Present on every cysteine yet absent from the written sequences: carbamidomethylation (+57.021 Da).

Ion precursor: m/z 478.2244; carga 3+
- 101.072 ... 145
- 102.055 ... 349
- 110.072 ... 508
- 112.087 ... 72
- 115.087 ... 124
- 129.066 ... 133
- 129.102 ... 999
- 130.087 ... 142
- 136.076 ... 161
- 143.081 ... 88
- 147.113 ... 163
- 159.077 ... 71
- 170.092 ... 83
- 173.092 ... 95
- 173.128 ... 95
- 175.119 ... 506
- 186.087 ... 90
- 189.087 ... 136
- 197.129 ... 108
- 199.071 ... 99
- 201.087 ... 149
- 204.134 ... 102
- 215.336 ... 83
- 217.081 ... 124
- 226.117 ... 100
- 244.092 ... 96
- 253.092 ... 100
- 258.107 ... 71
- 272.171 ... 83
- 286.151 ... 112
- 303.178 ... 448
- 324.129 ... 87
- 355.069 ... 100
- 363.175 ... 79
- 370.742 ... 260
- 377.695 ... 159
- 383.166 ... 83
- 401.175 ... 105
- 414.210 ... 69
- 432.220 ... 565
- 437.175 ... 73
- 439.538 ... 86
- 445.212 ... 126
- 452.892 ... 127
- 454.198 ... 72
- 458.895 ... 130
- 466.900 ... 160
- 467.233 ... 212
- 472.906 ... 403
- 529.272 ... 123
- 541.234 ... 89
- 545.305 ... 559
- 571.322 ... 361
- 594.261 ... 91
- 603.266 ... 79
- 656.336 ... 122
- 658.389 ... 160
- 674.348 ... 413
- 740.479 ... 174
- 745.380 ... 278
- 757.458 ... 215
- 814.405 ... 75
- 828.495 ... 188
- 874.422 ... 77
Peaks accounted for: a2 101.072, imm. E 102.055, imm. R-NH3 112.087, b2 129.066, y1 175.119, y2-NH3 286.151, y2 303.178, b5-H2O 383.166, b5 401.175, y3-H2O 414.210, y3 432.220, b7-H2O 541.234, y4 545.305, y5-H2O 656.336, y5 674.348, y6 745.380, y7 874.422
Putative peptide: AGSGQASEAEIEQR, probable
Modified residues: none | Elemental formula: C56H93N19O25 | Precursor mass error: -5.3 ppm | Explained intensity: 36% | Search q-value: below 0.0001 | From protein: Cell wall synthesis protein Wag31 (FRAAL2205, Q0RNN2) | Location: 142-155 | Observed mass: 1431.651 Da | Order not fixed by the main ion series: A1-G2, S3-Q5, A6-S7

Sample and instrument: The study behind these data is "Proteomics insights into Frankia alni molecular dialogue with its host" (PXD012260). Sample: Frankia alni ACN14a. The sample: strain: ACN14a. Enzyme: trypsin. The peptides were measured on Q Exactive.